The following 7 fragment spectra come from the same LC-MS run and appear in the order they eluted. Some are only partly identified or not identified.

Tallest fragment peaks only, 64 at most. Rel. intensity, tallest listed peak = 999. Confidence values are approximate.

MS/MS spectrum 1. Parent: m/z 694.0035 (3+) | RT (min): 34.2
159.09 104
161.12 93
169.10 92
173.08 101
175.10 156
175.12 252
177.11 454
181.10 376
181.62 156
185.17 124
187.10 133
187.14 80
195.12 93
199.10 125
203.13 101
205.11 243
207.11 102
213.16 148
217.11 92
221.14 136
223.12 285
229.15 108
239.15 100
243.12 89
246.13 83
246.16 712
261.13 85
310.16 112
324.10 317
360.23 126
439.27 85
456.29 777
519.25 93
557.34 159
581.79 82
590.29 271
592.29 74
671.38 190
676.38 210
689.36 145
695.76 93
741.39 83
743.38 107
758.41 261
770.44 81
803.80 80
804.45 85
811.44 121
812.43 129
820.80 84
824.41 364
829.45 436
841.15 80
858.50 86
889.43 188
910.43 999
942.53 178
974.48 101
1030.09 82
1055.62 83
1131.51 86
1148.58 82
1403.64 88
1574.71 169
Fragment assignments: 175.12: y1, 181.10: y3^2, 246.16: y2, 519.25: y5, 590.29: y6, 689.36: y7, 824.41: y14^2, 889.43: y9, 910.43: y16^2, 974.48: y17^2
Potential peptides:
1. MKGDYYRYLAEVATGDAR selected as M+1 (almost certain, 99%)
PTMs: none
Elemental formula: C91H139N25O29S
Monoisotopic mass: 2077.9891 Da
Residues whose order the peaks leave open: G3-D4, Y5-L9, A10-E11, T14-G15

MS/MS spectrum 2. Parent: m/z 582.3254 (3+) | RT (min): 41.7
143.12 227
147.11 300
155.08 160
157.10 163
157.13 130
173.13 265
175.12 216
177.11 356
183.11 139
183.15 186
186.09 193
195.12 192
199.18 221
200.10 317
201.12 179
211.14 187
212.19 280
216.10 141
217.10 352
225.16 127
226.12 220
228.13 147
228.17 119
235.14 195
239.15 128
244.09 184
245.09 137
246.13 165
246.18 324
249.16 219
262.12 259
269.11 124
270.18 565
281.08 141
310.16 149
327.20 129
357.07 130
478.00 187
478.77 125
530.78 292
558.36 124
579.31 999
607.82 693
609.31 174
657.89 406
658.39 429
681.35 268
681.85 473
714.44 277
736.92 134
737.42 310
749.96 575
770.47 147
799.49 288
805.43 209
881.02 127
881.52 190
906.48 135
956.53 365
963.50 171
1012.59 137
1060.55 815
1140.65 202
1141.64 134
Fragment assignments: 157.10: b2, 175.12: y1, 216.10: int GTG, 270.18: b3, 530.78: y10^2, 579.31: y11^2, 607.82: y12^2, 681.35: y13^2, 681.85: y13^2 M+1, 805.43: y7, 906.48: y8, 963.50: y9, 1060.55: y10
Potential peptides:
1. GVLLFGPPGTGKTLC[Carbamidomethyl]AR selected as M+1 (almost certain, 99%)
PTMs: carbamidomethylation on C15
Elemental formula: C78H130N22O21S
Monoisotopic mass: 1742.9502 Da
Residues whose order the peaks leave open: G1-V2, G11-A16

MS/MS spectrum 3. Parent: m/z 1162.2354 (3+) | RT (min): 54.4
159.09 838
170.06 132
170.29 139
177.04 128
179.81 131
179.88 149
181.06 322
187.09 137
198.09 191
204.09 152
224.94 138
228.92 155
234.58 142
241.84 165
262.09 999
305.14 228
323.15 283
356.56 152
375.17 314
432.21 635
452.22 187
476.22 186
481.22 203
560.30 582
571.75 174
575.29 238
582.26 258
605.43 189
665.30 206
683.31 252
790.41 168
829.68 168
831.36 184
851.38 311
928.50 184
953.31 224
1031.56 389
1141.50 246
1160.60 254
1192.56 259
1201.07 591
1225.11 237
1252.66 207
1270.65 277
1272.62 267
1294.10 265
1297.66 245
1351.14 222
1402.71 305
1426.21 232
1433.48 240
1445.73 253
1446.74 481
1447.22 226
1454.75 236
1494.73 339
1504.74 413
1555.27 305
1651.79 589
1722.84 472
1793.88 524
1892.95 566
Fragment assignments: 198.09: b2-64, 262.09: b2, 375.17: b3, 476.22: b4, 575.29: y5, 790.41: y7, 831.36: b8-18, 1031.56: y10, 1160.60: y11, 1504.74: y30^2, 1555.27: y31^2, 1651.79: y16, 1722.84: y17, 1793.88: y18, 1892.95: y19
Potential peptides:
1. NM[Oxidation]ITGTSQADC[Carbamidomethyl]AVLIVAAGTGEFEAGISKNGQTR selected as M+1 (highly likely, 90%)
PTMs: oxidation on M2 and carbamidomethylation on C11
Elemental formula: C144H239N43O53S2
Monoisotopic mass: 3482.6770 Da
Residues whose order the peaks leave open: N1-M2, G5-I15, G19-F23, A25-I27, S28-K29, N30-R34

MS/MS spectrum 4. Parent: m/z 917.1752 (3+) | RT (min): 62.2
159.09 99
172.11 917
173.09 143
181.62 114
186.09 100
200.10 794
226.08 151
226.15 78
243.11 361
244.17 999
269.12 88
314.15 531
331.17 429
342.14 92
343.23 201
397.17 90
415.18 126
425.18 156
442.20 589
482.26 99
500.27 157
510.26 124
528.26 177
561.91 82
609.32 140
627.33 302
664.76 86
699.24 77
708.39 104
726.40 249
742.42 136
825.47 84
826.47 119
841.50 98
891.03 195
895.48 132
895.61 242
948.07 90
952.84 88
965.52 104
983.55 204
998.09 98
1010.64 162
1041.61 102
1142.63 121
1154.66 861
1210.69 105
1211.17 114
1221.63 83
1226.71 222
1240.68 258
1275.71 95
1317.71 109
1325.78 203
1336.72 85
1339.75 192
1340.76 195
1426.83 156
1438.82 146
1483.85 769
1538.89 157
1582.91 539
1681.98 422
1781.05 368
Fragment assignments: 172.11: a2, 186.09: int AN, 200.10: b2, 226.15: y2-18, 243.11: int NQ, 244.17: y2, 314.15: b3, 343.23: y3, 415.18: int PEST, 425.18: b4-17, 442.20: b4, 528.26: int PESTI, 627.33: int PESTIV, 742.42: y14^2, 841.50: y16^2, 891.03: y17^2, 895.61: y8, 998.09: y19^2, 1010.64: y9, 1041.61: y20^2, 1154.66: y22^2, 1226.71: y11, 1275.71: y24^2, 1325.78: y12, 1426.83: y13, 1483.85: y14, 1582.91: y15, 1681.98: y16, 1781.05: y17
Potential peptides:
1. [Carbamidomethyl]-AANQPESTIVVVGTVTDDARLLVVPK (more likely than not, 65%)

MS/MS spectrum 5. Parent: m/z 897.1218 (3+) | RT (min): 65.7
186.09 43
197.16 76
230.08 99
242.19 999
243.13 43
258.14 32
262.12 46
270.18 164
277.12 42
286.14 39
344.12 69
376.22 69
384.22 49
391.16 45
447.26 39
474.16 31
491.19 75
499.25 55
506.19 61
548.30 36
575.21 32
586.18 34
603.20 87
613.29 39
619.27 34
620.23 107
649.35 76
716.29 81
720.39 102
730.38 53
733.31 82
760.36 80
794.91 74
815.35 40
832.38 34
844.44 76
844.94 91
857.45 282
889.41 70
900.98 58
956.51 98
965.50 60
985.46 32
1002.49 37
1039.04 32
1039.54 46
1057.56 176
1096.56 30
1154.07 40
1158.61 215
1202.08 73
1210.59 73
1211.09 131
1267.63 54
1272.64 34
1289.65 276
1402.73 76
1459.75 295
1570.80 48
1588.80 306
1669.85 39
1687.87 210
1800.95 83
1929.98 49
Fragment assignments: 230.08: int ND, 242.19: a2, 243.13: int EI, 258.14: y2-17, 262.12: int NF, 270.18: b2, 277.12: int FE, 286.14: int VEG, 344.12: int NDN, 376.22: y3, 384.22: b3, 391.16: int NFE, 447.26: y4, 491.19: int NDNF, 499.25: b4, 506.19: int DNFE, 548.30: y5, 613.29: b5, 649.35: y6, 720.39: y7, 730.38: y14^2, 760.36: b6, 794.91: y15^2, 844.44: y16^2, 844.94: y16^2 M+1, 857.45: y8, 889.41: b7, 900.98: y17^2, 956.51: y9, 965.50: y18^2, 985.46: b8-17, 1002.49: b8, 1039.04: y19^2, 1039.54: y19^2 M+1, 1057.56: y10, 1158.61: y11, 1202.08: y22-17^2, 1210.59: y22^2, 1211.09: y22^2 M+1, 1289.65: y12, 1402.73: y13, 1459.75: y14, 1570.80: y15-18, 1588.80: y15, 1669.85: y16-18, 1687.87: y16, 1800.95: y17, 1929.98: y18
Potential peptides:
1. [Carbamidomethyl]-VINDNFEIVEGLMTTVHATTATQK (more likely than not, 70%)

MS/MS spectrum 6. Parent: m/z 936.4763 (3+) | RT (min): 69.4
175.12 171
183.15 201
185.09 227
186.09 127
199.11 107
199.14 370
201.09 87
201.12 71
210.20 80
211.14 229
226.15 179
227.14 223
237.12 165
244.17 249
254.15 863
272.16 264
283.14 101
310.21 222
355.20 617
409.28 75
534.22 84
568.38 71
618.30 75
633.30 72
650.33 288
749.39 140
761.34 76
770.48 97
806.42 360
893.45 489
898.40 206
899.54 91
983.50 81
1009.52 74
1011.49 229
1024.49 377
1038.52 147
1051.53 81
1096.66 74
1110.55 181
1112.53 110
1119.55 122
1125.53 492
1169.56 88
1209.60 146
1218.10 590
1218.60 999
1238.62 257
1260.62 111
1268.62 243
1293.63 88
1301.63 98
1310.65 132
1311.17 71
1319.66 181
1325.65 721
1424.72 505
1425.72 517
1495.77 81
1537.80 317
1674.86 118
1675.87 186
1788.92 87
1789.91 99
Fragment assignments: 175.12: y1, 199.11: int TP, 201.12: int SL, 244.17: a2, 254.15: b2-18, 272.16: b2, 355.20: b3-18, 633.30: y5-17, 650.33: y5, 749.39: y6, 806.42: y7, 893.45: y8, 1024.49: y9, 1125.53: y10, 1209.60: y22-17^2, 1218.10: y22^2, 1218.60: y22^2 M+1, 1238.62: y11, 1268.62: y23^2, 1325.65: y12, 1424.72: y13, 1425.72: y13 M+1, 1537.80: y14, 1674.86: y15, 1675.87: y15 M+1
Potential peptides:
1. [Carbamidomethyl]-LTTPTYGDLNHLVSLTMSGVTTC[Carbamidomethyl]LR (more likely than not, 75%)

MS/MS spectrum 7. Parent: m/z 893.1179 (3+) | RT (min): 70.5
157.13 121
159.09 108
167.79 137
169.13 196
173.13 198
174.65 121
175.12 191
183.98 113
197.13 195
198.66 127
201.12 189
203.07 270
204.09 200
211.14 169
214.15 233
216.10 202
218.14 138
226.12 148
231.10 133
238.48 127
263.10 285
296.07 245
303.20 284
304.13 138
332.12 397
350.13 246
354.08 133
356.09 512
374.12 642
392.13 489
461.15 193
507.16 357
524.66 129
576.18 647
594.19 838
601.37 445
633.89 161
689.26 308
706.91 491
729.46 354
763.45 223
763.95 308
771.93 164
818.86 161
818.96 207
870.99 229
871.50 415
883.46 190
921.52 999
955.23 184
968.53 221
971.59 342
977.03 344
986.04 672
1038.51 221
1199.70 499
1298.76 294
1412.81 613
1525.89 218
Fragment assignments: 173.13: int SL-28, 201.12: int SL, 203.07: int DS, 216.10: int SQ, 231.10: int ET, 263.10: int FD, 303.20: y3, 332.12: int FDS-18, 350.13: int FDS, 374.12: b3-18, 392.13: b3, 507.16: b4, 576.18: b5-18, 594.19: b5, 601.37: y6, 689.26: b6-18, 706.91: y13^2, 729.46: y7, 763.45: y14^2, 763.95: y14^2 M+1, 818.96: y15-17^2, 870.99: y16^2, 871.50: y16^2 M+1, 921.52: y17^2, 971.59: y9, 977.03: y18-18^2, 986.04: y18^2, 1199.70: y11, 1298.76: y12, 1412.81: y13, 1525.89: y14
Potential peptides:
1. C[Pyro-carbamidomethyl]TFDSLETSQINVEVELKNLAGVK (more likely than not, 70%)

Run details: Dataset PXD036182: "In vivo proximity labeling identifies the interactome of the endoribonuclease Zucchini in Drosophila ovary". Sample organism: Drosophila melanogaster. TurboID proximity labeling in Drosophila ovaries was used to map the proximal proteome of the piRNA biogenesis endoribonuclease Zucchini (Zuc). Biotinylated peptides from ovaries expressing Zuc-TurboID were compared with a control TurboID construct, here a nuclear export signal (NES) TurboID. The peptides come from proteins digested with trypsin. Instrument and fragmentation method: Orbitrap Eclipse, HCD.